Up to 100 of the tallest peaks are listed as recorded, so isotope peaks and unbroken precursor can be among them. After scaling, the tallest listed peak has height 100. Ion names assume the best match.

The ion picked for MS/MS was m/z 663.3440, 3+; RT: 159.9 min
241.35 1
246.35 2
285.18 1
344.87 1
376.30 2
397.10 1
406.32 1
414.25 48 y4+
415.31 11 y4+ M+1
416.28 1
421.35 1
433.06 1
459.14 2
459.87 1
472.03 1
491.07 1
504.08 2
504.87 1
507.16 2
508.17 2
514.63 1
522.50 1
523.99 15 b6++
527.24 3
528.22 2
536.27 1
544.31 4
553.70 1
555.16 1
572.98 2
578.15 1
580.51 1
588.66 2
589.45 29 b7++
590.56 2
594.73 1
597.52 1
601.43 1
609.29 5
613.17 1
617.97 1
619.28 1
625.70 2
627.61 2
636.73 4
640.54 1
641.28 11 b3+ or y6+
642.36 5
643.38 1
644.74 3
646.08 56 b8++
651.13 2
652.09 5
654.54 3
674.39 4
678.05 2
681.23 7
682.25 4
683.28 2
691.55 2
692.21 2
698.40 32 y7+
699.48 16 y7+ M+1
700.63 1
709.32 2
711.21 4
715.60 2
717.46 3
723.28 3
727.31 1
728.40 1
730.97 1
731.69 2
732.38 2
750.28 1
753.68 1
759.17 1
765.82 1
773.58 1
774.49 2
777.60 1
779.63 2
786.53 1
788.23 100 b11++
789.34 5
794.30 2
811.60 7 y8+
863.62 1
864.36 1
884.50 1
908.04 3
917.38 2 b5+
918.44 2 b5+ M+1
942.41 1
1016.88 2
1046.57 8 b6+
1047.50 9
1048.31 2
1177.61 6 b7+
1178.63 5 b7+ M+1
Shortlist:
1. [+229.1629]-YTFFEEMLGNIPAAR	99%
Theoretical neutral mass: 1987.0076 Da; Precursor error: +1.3 ppm; Cleavages seen: 5 of 14; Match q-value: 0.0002; Organism: Paratrimastix pyriformis; Precursor neutral mass: 1987.010 Da

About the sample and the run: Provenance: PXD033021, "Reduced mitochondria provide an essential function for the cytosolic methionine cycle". Sampled organism(s): Paratrimastix pyriformis. The sample: material: cells; tmt channels: differential centrifugation subcellular fractions (LOPIT). The digest was prepared with trypsin. The instrument was Orbitrap Fusion, and the fragmentation method was CID. MS2 resolution: low (0.5 m/z tolerance).